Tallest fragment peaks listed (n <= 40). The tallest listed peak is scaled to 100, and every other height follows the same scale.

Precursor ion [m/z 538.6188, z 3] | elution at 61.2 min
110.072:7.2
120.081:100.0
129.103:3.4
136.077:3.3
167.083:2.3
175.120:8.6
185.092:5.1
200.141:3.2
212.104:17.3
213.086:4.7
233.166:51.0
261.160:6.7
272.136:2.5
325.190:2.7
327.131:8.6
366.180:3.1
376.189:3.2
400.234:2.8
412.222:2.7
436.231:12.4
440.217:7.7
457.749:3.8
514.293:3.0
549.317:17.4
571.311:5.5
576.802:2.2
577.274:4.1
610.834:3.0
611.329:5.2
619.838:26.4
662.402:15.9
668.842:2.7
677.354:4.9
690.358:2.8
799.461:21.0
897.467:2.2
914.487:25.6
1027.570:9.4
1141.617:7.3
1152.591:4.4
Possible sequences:
- FIDPNIDHLIFNR, confident
PTMs: none
Precursor error: -1.0 ppm
Backbone bonds with an ion: 10 of 12
Ion assignments: 175.120 [y1], 436.231 [y3], 549.317 [y4], 662.402 [y5], 799.461 [y6], 400.234 [y6^2], 914.487 [y7], 457.749 [y7^2], 1027.570 [y8], 514.293 [y8^2], 1141.617 [y9], 571.311 [y9^2], 619.838 [y10^2], 677.354 [y11^2], 261.160 [b2], 376.189 [b3], 272.136 [y2-NH3], 897.467 [y7-NH3], 610.834 [y10-H2O^2], 611.329 [y10-NH3^2], 668.842 [y11-NH3^2], 233.166 [a2], 185.092 [internal-DP-CO], 212.104 [internal-PN], 213.086 [internal-DP], 325.190 [internal-PNI], 327.131 [internal-DPN], 366.180 [internal-IDH], 440.217 [internal-IDPN], 577.274 [internal-PNIDH], 690.358 [internal-PNIDHL], 110.072 [imm(H)], 120.081 [imm(F)]

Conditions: enzyme=trypsin. Fragmentation | HCD.